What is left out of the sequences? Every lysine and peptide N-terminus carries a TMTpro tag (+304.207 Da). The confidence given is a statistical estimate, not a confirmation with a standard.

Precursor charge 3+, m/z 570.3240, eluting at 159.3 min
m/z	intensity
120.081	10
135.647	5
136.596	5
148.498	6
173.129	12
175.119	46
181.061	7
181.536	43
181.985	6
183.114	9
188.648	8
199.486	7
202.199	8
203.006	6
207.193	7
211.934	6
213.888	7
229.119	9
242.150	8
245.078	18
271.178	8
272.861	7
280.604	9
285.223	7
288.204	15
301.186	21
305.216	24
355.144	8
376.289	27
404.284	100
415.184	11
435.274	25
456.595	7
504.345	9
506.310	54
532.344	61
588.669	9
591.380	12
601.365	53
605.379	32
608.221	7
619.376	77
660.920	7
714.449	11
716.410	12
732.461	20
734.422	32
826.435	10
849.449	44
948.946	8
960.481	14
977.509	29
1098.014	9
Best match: VQSLQDEVAFLR
How sure: confident, 99%
Modifications: only the fixed ones
Explained intensity: 75%
Backbone bonds with an ion: 11 of 11
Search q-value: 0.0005
Protein match: Neurofilament medium polypeptide (Nefm, P08553)
Residues whose order the peaks leave open: none
Ion assignments:
175.119: y1+
288.204: y2+
435.274: y3+
506.310: y4+
605.379: y5+
734.422: y6+
849.449: y7+
977.509: y8+
404.284: b1+
532.344: b2+
619.376: b3+
732.461: b4+
271.178: y2-NH3+
716.410: y6-H2O+
960.481: y8-NH3+
601.365: b3-H2O+
714.449: b4-H2O+
376.289: a1+
504.345: a2+
591.380: a3+
229.119: int EV
242.150: int LQ
245.078: int DE
415.184: int DEVA
120.081: F immonium
305.216: whole tag

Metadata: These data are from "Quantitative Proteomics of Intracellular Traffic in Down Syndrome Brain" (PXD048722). This sample is of Mus musculus origin. The study asks whether chronic fluoxetine treatment in young adulthood changes the synaptic proteome of the cerebral cortex in the Ts65Dn Down syndrome mouse model compared with euploid littermates. Male trisomic and euploid mice received fluoxetine or water from 28 to 88 days of age (4 per group), and synaptic fractions were compared by multiplexed quantitative proteomics. Sample details: strain: Ts65Dn x B6C3F1 offspring; material: cerebral cortex synaptic fraction; extract: Triton-insoluble synaptic fraction. Protease: trypsin. MS/MS acquired on Orbitrap Fusion.